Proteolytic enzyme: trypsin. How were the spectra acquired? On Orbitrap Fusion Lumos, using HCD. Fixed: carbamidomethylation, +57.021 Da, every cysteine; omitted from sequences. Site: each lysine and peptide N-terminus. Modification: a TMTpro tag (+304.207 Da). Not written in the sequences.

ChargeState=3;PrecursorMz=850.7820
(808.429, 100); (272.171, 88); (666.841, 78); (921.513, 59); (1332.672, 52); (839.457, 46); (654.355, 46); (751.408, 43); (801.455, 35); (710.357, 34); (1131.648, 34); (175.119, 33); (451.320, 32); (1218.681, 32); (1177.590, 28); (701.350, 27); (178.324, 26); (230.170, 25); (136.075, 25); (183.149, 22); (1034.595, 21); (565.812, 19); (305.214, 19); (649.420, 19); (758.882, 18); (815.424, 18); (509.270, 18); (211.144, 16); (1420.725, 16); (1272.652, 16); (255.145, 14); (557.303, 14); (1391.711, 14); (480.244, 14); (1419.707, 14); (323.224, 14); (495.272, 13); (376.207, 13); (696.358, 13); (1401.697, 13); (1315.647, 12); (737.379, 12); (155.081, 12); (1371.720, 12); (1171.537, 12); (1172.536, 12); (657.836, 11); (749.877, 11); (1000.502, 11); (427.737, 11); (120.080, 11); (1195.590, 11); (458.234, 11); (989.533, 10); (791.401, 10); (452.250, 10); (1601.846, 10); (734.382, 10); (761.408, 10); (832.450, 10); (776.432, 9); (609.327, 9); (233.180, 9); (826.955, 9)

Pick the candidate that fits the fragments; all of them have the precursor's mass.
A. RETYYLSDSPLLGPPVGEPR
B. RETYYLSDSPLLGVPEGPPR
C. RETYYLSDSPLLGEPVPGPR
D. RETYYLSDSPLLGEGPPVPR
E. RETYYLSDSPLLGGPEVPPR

A - RETYYLSDSPLLGPPVGEPR.

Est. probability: 90%
Interpreted peaks: y8 808.43; y2 272.17; b8++ 666.84; y9 921.51; b8 1332.67; y6 654.36; y7 751.41; b9++ 710.36; y11 1131.65; y1 175.12; y12 1218.68; b9-H2O++ 701.35; immonium Y 136.08; internal PL-CO 183.15; y10 1034.60; b6++ 565.81; intact tag 305.21; b10++ 758.88; b11++ 815.42; b5++ 509.27; internal PL 211.14; y2-NH3 255.15; y5 557.30; a9 1391.71; internal PPVGE 480.24; b9 1419.71; y7++ 376.21; b9-H2O 1401.70; b8-NH3 1315.65; internal GP 155.08; b8-H2O++ 657.84; b10-H2O++ 749.88; b5-NH3 1000.50; b4++ 427.74; y4 458.23; y8-NH3 791.40; y9-H2O++ 452.25; y7-NH3 734.38; b7++ 609.33